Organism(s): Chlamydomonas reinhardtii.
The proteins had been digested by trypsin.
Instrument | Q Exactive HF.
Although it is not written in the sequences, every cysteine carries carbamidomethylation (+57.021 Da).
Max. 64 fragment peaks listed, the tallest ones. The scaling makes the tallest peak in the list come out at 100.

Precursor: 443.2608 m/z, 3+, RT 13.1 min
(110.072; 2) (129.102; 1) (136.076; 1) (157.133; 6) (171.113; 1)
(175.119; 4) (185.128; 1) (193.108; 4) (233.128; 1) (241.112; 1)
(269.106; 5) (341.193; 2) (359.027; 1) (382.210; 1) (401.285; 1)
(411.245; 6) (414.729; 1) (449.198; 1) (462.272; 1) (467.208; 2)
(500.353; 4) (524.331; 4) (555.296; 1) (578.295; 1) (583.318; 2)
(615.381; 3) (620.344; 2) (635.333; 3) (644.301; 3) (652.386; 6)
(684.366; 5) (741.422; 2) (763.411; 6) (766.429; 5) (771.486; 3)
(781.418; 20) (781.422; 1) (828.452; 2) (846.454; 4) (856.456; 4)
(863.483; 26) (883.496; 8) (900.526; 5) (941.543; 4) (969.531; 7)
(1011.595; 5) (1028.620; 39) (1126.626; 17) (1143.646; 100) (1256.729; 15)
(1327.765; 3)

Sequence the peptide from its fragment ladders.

Neutral precursor mass: 1326.761 Da, from m/z 443.2608 at charge 3+.

We read the y series from the C-terminus, starting from water plus a proton (19.018):
y1 175.119: +156.101 = R
y3 401.285: +226.166 = perhaps L/I + L/I
y4 500.353: +99.068 = V
y5 615.381: +115.028 = D
y6 771.486: +156.105 = R
y7 900.526: +129.040 = E
y8 1028.620: +128.094 = K
y9 1143.646: +115.026 = D
y10 1256.729: +113.083 = L/I
Taking the last y ion from MH+ leaves 71.04 = A

From these steps alone: ALDKERDV{226.166}R. L = Leu or Ile.

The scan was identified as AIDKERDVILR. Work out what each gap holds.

IL weighs 226.168, for the gap of 226.166.
Whole peptide: calculated 1326.762 Da, measured 1326.761.

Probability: 99%
Matched peaks: {"175.119": "y1", "401.285": "y3", "500.353": "y4", "615.381": "y5", "771.486": "y6", "900.526": "y7", "1028.620": "y8", "1143.646": "y9", "1256.729": "y10", "185.128": "b2", "883.496": "y7-NH3", "1011.595": "y8-NH3", "1126.626": "y9-NH3", "157.133": "a2", "1327.765": "precursor"}
Probable co-eluting peptide: HMPTPNQLHVR (3+, m/z 443.90): b2 269.106, y3 411.245, b4 467.208, y4 524.331, y5 652.386, y6 766.429, y7 863.483